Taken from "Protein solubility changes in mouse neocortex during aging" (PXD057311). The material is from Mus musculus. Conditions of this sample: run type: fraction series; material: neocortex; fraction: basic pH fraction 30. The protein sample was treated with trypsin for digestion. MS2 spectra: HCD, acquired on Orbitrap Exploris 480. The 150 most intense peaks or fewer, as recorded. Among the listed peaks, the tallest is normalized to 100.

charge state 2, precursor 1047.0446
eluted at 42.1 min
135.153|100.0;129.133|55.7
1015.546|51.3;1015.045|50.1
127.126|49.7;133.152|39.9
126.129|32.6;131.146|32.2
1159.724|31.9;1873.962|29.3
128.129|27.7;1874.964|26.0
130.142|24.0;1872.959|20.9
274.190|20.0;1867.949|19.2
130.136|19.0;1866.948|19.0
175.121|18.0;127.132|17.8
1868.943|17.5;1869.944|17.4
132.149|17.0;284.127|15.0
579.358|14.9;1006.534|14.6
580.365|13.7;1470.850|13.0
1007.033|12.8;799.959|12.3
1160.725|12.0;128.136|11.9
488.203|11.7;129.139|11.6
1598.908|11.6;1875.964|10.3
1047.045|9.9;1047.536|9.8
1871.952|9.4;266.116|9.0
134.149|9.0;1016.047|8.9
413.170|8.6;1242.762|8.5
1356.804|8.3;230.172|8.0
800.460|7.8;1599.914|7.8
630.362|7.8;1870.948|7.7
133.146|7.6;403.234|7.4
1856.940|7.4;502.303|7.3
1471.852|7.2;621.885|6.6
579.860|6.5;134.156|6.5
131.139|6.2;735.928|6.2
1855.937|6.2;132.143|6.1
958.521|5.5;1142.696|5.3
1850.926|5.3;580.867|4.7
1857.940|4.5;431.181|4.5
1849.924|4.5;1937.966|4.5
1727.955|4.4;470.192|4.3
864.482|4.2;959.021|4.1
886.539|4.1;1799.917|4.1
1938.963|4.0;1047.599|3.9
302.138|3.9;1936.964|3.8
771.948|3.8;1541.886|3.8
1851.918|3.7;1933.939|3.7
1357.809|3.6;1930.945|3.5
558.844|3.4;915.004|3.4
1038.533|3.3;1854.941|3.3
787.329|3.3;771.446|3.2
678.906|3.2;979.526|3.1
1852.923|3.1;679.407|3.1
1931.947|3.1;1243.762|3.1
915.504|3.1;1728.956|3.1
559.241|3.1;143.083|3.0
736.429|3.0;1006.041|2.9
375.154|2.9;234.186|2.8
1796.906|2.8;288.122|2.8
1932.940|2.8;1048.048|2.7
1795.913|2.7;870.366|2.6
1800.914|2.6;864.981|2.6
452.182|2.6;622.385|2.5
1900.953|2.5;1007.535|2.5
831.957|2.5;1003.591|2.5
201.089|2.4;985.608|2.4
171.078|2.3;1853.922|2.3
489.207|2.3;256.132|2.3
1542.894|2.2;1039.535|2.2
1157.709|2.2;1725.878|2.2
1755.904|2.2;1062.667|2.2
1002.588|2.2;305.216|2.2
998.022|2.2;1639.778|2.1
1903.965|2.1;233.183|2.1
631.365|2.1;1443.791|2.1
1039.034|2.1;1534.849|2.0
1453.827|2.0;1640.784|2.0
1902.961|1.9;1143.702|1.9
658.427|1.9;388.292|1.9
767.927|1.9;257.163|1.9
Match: (ac)-ASTEGANNM(ox)PK(tmtpro)QVEVR
Confidence in the match: high, 99%
Formula: C80[13C]7H146N24[15N]2O31S
Precursor mass error: +9.7 ppm
Cleavages seen: 13 of 15
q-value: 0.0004
Protein's organism: Mus musculus
Residues whose order the peaks leave open: A1-S2
Fragment matches:
reporter: 135.153
reporter: 129.133
parent-CH4SO++ isotope: 1015.546
parent-CH4SO++: 1015.045
reporter: 127.126
reporter: 133.152
reporter: 126.129
reporter: 131.146
y7+: 1159.724
reporter: 128.129
reporter: 130.142
y2+: 274.190
reporter: 130.136
y1+: 175.121
reporter: 127.132
reporter: 132.149
b3-H2O+: 284.127
y10-CH4SO+: 1470.850
y12-CH4SO++: 799.959
y7+ isotope: 1160.725
reporter: 128.136
b5+: 488.203
reporter: 129.139
y12-CH4SO+: 1598.908
parent++: 1047.045
reporter: 134.149
parent-CH4SO++ 2nd isotope: 1016.047
b4-H2O+: 413.170
y8-CH4SO+: 1242.762
y9-CH4SO+: 1356.804
y12-CH4SO++ isotope: 800.460
y12-CH4SO+ isotope: 1599.914
y5+: 630.362
reporter: 133.146
y3+: 403.234
y4+: 502.303
y10-CH4SO+ isotope: 1471.852
reporter: 134.156
reporter: 131.139
y10-CH4SO++: 735.928
reporter: 132.143
y7-NH3+: 1142.696
b4+: 431.181
y13-CH4SO+: 1727.955
b5-H2O+: 470.192
internal-PK(tmtpro)QVE: 886.539
b3+: 302.138
y11-CH4SO+: 1541.886
y9-CH4SO+ isotope: 1357.809
parent-NH3++: 1038.533
b8+: 787.329
y8-CH4SO+ isotope: 1243.762
y13-CH4SO+ isotope: 1728.956
b6+: 559.241
y10-CH4SO++ isotope: 736.429
internal-STEG: 375.154
internal-TEG: 288.122
b9-CH4SO+: 870.366
b15-H2O+: 1900.953
y12++: 831.957
b2+: 201.089
internal-PK(tmtpro)QVEV: 985.608
b5+ isotope: 489.207
y11-CH4SO+ isotope: 1542.894
parent-NH3++ 2nd isotope: 1039.535
b14-CH4SO+: 1755.904
y6+: 1062.667
whole tag: 305.216
y5+ isotope: 631.365
parent-NH3++ isotope: 1039.034
y10+: 1534.849
y7-NH3+ isotope: 1143.702
internal-PK(tmtpro)Q: 658.427
y10++: 767.927
y2-NH3+: 257.163